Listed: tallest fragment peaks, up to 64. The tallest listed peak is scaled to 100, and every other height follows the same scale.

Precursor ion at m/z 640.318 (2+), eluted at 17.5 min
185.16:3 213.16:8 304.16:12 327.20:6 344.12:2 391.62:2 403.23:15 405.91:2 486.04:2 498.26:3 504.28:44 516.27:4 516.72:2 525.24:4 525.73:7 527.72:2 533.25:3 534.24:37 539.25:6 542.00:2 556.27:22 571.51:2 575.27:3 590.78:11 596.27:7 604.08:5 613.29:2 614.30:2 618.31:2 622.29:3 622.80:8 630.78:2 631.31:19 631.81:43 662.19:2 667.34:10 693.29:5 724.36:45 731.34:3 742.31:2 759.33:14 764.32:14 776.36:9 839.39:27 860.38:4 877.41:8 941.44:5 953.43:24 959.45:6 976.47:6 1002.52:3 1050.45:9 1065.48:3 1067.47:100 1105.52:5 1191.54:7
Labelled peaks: {"y2 +ER": 304.16, "y3 +V": 403.23, "y4 +T": 504.28, "y5 +Y": 667.34, "y6 +G": 724.36, "y7 +D": 839.39, "y8 +N": 953.43, "y9 +N": 1067.47, "y9++": 534.24, "y10++ +I": 590.78, "b2 +VI": 213.16, "b3 +N": 327.20, "b5 +ND": 556.27, "b6 +G": 613.29, "b7 +Y": 776.36, "b8 +T": 877.41, "b9 +V": 976.47, "b10 +E": 1105.52, "y9-NH3": 1050.45, "y9-H2O++": 525.24, "y9-NH3++": 525.73, "b5-NH3": 539.25, "b6-NH3": 596.27, "b7-NH3": 759.33, "b8-NH3": 860.38, "b9-NH3": 959.45, "a2": 185.16, "precursor-H2O++": 631.31, "precursor-NH3++": 631.81, "int. NND": 344.12}
Call: VINNDGYTVER
Posterior probability: 99%
Other contenders: none
Modifications: none
Molecular formula: C54H86N16O20
Calculated mass: 1278.6204 Da
Cleavages seen: 10 of 10
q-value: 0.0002
Observed mass: 1278.621 Da
Order not shown by the fragments: none

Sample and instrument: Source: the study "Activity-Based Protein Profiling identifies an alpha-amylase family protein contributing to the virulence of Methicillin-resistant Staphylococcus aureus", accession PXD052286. Sample source (organism): Staphylococcus aureus. Proteolysis: trypsin. Instrument = LTQ Orbitrap; fragmentation = CID.